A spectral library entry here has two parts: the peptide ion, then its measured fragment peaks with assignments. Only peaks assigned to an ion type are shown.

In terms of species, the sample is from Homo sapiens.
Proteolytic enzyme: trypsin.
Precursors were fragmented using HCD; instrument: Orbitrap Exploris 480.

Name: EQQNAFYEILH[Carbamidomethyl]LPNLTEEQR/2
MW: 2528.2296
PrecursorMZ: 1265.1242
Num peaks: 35
175.12 12 y1
240.10 6 b2-18
258.11 4 b2
303.18 18 y2
314.15 3 QNA internal
368.16 4 b3-18
432.22 7 y3
482.20 4 b4-18
553.24 14 b5-18
561.26 3 y4
571.25 9 b5
662.31 6 y5
700.30 4 b6-18
718.31 6 b6
864.36 3 b7-17
881.38 3 b7
969.48 4 y8-17
970.47 4 y8-17 iso1
986.49 86 y8
987.49 100 y8 iso1
993.39 4 b8-17
1010.42 5 b8
1099.58 29 y9
1100.58 39 y9 iso1
1123.51 6 b9
1236.60 5 b10
1293.66 23 y10
1402.68 3 a11
1406.74 13 y11
1430.68 12 b11
1519.81 5 y12
1526.74 5 b12-17
1527.74 6 b12-17 iso1
1543.76 14 b12
1648.88 3 y13
Conf.: good, 90%

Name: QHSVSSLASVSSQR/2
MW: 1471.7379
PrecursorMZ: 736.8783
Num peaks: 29
175.12 9 y1
225.10 4 HS internal
248.11 30 b2-18
249.10 51 b2-17
266.13 28 b2
335.15 9 b3-18
336.13 21 b3-17
353.16 7 b3
390.21 5 y3
434.22 7 b4-18
435.20 11 b4-17
477.24 12 y4
522.23 8 b5-17
576.32 5 y5
608.29 3 b6-18
609.26 3 b6-17
663.34 17 y6
672.85 10 y13(2+)
727.87 81 p-18(2+)
728.37 100 p-17(2+)
734.38 33 y7
793.39 4 b8-17
847.47 16 y8
934.50 27 y9
1021.53 64 y10
1120.60 23 y11
1189.63 5 y12-18
1190.61 5 y12-17
1207.63 78 y12
Conf.: firm, 99%